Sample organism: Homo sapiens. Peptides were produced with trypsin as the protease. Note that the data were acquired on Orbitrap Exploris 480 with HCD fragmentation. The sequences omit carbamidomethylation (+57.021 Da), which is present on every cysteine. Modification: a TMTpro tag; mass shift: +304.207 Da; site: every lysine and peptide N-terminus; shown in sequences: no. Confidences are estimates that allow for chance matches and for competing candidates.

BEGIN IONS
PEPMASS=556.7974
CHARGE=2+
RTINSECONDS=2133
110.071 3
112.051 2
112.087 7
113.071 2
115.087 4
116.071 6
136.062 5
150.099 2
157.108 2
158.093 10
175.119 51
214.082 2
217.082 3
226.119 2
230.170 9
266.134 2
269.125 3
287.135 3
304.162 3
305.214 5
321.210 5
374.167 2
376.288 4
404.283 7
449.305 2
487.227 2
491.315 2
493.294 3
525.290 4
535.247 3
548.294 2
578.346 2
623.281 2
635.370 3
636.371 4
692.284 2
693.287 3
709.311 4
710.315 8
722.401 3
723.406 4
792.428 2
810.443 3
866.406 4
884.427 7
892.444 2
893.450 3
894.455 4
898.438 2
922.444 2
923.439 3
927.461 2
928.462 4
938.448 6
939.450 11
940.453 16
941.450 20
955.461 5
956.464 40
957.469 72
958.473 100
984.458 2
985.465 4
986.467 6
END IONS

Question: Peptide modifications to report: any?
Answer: Negative.

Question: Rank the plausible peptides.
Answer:
- VSSGSSER 0.99

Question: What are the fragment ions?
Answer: y1 at 175.119, y2 at 304.162, y5 at 535.247, y7 at 709.311, b1 at 404.283, b2 at 491.315, b3 at 578.346, b4 at 635.370, b5 at 722.401, y1-18 at 157.108, y1-17 at 158.093, y2-17 at 287.135, y3-17 at 374.167, y7-17 at 692.284, a1 at 376.288, imm. R-17 at 112.087, whole tag at 305.214

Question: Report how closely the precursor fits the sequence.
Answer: The expected m/z is 556.7970, making the error +0.8 ppm.

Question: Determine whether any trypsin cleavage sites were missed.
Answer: No site was missed.

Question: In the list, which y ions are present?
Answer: y1, y2, y5 and y7.